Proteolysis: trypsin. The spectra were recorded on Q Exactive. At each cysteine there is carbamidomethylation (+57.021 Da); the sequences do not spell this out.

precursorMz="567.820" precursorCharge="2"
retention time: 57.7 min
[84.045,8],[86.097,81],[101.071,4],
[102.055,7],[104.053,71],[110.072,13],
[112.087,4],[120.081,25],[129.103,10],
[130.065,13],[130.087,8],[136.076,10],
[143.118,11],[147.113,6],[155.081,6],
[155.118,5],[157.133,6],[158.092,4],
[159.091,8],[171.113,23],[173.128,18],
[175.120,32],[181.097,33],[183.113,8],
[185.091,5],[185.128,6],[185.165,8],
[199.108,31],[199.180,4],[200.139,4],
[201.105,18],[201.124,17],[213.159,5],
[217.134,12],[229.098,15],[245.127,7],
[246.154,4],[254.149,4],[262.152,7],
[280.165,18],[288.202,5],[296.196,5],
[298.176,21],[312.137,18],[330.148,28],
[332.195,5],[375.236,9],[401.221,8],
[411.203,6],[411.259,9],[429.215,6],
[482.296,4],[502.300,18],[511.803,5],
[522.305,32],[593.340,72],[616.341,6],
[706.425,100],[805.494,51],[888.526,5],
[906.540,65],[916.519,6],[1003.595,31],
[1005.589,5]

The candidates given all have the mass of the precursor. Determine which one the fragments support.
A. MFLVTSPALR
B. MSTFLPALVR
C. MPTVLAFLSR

Answer: C
Matched b and y ions stand at 4 for A, 3 for B and 13 for C.

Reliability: 99%
Interpreted peaks:
- 175.120: y1
- 262.152: y2
- 375.236: y3
- 522.305: y4
- 593.340: y5
- 706.425: y6
- 805.494: y7
- 906.540: y8
- 1003.595: y9
- 502.300: y9^2
- 229.098: b2
- 330.148: b3
- 429.215: b4
- 158.092: y1-NH3
- 245.127: y2-NH3
- 888.526: y8-H2O
- 312.137: b3-H2O
- 411.203: b4-H2O
- 201.105: a2
- 401.221: a4
- 157.133: int. LA-CO
- 171.113: int. PT-CO
- 173.128: int. TV-CO
- 181.097: int. PT-H2O
- 183.113: int. TV-H2O
- 185.128: int. LA
- 185.165: int. VL-CO
- 199.108: int. PT
- 201.124: int. TV
- 213.159: int. VL
- 280.165: int. PTV-H2O
- 298.176: int. PTV
- 332.195: int. LAF
- 411.259: int. PTVL
- 482.296: int. PTVLA
- 86.097: immonium L/I
- 104.053: immonium M
- 112.087: immonium R-NH3
- 120.081: immonium F